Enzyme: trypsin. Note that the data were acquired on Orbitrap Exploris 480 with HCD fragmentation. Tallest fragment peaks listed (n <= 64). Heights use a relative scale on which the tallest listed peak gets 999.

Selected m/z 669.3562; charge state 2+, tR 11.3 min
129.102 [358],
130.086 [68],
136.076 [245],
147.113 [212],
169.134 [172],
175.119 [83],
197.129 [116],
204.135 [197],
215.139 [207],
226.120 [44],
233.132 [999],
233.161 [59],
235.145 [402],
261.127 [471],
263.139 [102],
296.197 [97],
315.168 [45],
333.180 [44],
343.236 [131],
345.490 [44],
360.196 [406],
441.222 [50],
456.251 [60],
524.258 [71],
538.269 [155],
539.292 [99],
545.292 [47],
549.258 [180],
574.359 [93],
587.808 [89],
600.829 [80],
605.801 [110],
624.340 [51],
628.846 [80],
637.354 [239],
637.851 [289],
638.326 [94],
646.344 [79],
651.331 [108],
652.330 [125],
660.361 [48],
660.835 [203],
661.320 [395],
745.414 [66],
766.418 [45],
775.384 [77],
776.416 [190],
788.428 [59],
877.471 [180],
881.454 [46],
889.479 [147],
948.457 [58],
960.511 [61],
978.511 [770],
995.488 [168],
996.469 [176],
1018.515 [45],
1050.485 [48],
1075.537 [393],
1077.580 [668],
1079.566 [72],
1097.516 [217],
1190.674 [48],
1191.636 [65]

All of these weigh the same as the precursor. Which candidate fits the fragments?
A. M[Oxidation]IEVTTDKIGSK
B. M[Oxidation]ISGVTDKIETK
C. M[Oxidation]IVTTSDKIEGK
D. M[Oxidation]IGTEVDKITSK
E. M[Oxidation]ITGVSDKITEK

C: M[Oxidation]IVTTSDKIEGK. Matches (b and y ions) = 5 for A, 5 for B, 12 for C, 5 for D and 5 for E.

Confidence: 0.99
Assigned peaks:
129.102,y1-H2O
130.086,y1-NH3
147.113,y1
197.129,b2-CH4SO
204.135,y2
233.132,a2
261.127,b2
296.197,b3-CH4SO
315.168,y3-H2O
333.180,y3
360.196,b3
539.292,y10++
574.359,y5
637.354,parent-CH4SO++
637.851,parent-CH4SO++ 13C
660.835,parent-NH3++
776.416,y7
877.471,y8
960.511,y9-H2O
978.511,y9
1077.580,y10
1190.674,y11
Probably co-isolated: YVGETEENLRK [z=2] - b2 263.139, y6 788.428, y7 889.479, y8 1018.515, y9 1075.537